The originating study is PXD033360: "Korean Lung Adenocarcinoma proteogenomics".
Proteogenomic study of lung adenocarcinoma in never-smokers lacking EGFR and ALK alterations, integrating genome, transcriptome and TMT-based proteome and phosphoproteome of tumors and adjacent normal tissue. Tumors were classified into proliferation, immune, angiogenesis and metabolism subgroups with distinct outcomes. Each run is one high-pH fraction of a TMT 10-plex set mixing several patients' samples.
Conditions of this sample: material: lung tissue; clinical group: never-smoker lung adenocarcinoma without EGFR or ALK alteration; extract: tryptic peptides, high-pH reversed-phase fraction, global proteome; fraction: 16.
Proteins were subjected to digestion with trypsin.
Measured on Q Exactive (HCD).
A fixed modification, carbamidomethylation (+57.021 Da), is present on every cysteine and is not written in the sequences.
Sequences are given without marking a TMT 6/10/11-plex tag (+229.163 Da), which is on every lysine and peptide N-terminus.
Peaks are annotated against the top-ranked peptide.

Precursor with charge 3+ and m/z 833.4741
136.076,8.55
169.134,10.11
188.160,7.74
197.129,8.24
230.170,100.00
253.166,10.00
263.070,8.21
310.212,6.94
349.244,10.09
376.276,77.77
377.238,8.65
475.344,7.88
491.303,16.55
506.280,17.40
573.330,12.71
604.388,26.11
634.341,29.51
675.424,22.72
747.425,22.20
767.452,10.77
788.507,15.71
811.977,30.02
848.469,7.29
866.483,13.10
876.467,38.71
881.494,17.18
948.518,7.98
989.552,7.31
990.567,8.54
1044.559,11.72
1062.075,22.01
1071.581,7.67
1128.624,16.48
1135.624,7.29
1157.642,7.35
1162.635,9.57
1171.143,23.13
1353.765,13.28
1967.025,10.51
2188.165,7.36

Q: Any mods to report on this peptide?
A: No.

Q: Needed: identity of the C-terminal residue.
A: Lysine, symbol K.

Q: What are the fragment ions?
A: y1 376.276; y2 491.303; y3 604.388; y4 767.452; y5 881.494; y6 1044.559; y7 1157.642; y9 1353.765; y11(2+) 811.977; b1 377.238; b2 506.280; b3 634.341; b4 747.425; b5 876.467; b6 989.552; b7(2+) 573.330; b12(2+) 866.483; b15(2+) 1062.075; b7-17 1128.624; a1 349.244; a5 848.469; PV-28 internal 169.134; PV internal 197.129; PVL internal 310.212; Y immonium 136.076; cleaved tag 230.170

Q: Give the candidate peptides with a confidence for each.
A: FEQLELRPVLYNYLDK, 0.99

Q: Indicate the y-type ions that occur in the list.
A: y1, y2, y3, y4, y5, y6, y7, y9 and y11.